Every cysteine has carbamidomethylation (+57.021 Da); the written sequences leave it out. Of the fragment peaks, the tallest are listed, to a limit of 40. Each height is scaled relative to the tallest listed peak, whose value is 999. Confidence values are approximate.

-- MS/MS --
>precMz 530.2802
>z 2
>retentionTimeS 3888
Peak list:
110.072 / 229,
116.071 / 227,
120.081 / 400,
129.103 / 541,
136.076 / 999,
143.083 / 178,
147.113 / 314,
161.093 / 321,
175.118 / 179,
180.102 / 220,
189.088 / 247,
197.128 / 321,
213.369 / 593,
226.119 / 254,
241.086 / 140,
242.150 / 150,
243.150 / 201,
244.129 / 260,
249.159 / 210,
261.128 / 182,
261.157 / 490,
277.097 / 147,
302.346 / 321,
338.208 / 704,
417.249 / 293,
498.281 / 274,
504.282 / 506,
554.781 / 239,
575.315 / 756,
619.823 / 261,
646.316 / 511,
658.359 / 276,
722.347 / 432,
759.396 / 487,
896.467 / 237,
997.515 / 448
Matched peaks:
147.113: y1+
261.157: y2+
417.249: y4+
504.282: y5+
575.315: y6+
722.347: y7+
338.208: b3+
129.103: y1-H2O+
244.129: y2-NH3+
197.128: a2+
498.281: parent-CH4SO++
Leading candidate: [Gln->pyro-Glu]-QLLM[Oxidation]ASGVNK - 0.99
Modifications: cyclisation to pyroglutamate on the N-terminus and oxidation on M4
Chemical formula: C45H78N12O15S
Share of listed intensity explained: 39%
Backbone bonds with an ion: 6 of 9
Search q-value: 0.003
Order taken from the database: Q1-L3, G7-V8

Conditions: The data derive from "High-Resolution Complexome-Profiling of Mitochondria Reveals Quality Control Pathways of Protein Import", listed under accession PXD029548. Sample species: Saccharomyces cerevisiae. The sample: material: isolated mitochondria; extract: digitonin-solubilised protein complexes, blue native gel slice; fraction: gel slice 113. Protease for the digest: trypsin. Instrument used: Orbitrap Exploris 480.